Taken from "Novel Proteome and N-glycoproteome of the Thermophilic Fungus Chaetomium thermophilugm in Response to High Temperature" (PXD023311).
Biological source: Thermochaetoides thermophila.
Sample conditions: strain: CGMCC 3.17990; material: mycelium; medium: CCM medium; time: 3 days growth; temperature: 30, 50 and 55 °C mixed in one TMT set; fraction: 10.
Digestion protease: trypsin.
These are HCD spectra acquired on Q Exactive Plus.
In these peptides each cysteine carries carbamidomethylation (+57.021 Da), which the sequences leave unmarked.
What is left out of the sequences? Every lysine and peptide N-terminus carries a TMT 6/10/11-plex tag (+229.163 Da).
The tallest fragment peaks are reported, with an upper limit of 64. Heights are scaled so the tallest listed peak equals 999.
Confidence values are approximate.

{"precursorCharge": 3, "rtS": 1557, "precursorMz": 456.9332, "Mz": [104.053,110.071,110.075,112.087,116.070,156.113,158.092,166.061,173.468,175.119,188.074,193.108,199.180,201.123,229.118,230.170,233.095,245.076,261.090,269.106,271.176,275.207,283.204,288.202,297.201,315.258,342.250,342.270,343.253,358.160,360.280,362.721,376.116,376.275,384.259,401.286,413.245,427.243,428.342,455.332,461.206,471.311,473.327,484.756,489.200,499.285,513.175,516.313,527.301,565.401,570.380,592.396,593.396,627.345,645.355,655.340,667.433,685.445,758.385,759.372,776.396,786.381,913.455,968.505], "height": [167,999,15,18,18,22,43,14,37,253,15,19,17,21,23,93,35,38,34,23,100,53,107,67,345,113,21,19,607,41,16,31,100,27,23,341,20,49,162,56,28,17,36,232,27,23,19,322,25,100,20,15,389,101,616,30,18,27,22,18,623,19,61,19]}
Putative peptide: LIHMEDILR
Estimated probability: 99%
Alternative assignments: none
Calculated monoisotopic mass: 1367.7798 Da; Precursor mass error: -1.5 ppm; Explained intensity: 90%; Source protein: Putative heat shock protein (CTHT_0058070, G0SCQ6); Precursor neutral mass: 1367.778 Da; Order not fixed by the main ion series: none
Fragment ions: immonium M = 104.053; immonium H = 110.071; immonium R-NH3 = 112.087; y1-NH3 = 158.092; y1 = 175.119; int(DI-CO) = 201.123; int(DI) = 229.118; tag ion = 230.170; int(ME-CO) = 233.095; int(ED) = 245.076; int(ME) = 261.090; int(HM) = 269.106; y2-NH3 = 271.176; y2 = 288.202; b3^2+ = 297.201; a1 = 315.258; b1 = 343.253; int(EDI) = 358.160; b4^2+ = 362.721; int(MED) = 376.116; y3-NH3 = 384.259; y3 = 401.286; b5^2+ = 427.243; a2 = 428.342; b6^2+ = 484.756; int(MEDI) = 489.200; y4-NH3 = 499.285; int(HMED) = 513.175; y4 = 516.313; a3 = 565.401; b3 = 593.396; y5-H2O = 627.345; y5 = 645.355; y6-H2O = 758.385; y6-NH3 = 759.372; y6 = 776.396; y7 = 913.455; b6 = 968.505